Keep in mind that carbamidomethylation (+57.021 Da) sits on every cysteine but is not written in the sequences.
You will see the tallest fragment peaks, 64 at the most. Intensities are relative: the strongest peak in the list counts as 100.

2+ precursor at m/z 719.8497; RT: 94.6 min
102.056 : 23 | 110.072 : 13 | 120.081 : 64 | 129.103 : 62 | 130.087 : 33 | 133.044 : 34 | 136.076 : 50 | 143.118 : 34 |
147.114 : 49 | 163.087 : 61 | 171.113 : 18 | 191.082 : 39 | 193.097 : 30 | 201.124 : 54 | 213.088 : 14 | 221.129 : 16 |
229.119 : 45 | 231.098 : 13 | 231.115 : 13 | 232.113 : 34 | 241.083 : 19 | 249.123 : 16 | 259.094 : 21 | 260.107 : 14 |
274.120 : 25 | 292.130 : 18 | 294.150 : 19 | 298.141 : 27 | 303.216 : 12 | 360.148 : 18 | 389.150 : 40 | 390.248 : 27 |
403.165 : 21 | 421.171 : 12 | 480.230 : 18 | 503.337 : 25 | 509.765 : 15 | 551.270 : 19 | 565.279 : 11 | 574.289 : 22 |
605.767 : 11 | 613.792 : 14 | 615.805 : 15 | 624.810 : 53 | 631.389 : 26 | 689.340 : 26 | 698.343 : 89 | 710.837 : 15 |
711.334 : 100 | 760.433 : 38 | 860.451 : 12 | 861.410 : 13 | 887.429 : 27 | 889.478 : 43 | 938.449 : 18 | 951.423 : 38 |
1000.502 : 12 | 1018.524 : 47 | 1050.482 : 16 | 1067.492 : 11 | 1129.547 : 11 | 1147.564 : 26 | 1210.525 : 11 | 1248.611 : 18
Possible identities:
1. [Carbamyl]-FTEEEEQLSRK - 99%
PTMs: carbamylation on the N-terminus; Theoretical neutral mass: 1437.6736 Da; Bonds covered: 10 of 10; From protein: Cocaine esterase (CES2, O00748); Position in protein: 476-486; Protein's organism: Homo sapiens; Measured neutral mass: 1437.685 Da; Order not fixed by the main ion series: none
Identified fragments: [(102.056, "Imm-E"), (120.081, "Imm-F"), (129.103, "y1-H2O"), (130.087, "y1-NH3"), (147.114, "y1"), (163.087, "a1"), (191.082, "b1"), (201.124, "int LS"), (213.088, "int TE-H2O"), (231.098, "int TE"), (241.083, "int EE-H2O"), (259.094, "int EE"), (274.120, "b2-H2O"), (292.130, "b2"), (303.216, "y2"), (390.248, "y3"), (403.165, "b3-H2O"), (421.171, "b3"), (503.337, "y4"), (509.765, "y8²⁺"), (565.279, "y9-H2O²⁺"), (574.289, "y9²⁺"), (615.805, "y10-H2O²⁺"), (624.810, "y10²⁺"), (631.389, "y5"), (710.837, "precursor-H2O²⁺"), (711.334, "precursor-NH3²⁺"), (760.433, "y6"), (889.478, "y7"), (1000.502, "y8-H2O"), (1018.524, "y8"), (1129.547, "y9-H2O"), (1147.564, "y9"), (1248.611, "y10")]
Likely interfering peptide: VECVGDDIAWM[Oxidation]K, 2+, precursor 719.82. Ions: b2 229.119, y2 294.150, b3 389.150, y3 480.230, y4 551.270, y8 951.423, y10 1210.525

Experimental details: Derived from Homo sapiens. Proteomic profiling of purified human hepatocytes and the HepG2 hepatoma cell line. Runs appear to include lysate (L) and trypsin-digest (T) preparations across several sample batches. Recorded for this sample: method: Q Exactive, LC-MS/MS. Digest: trypsin. These are HCD spectra.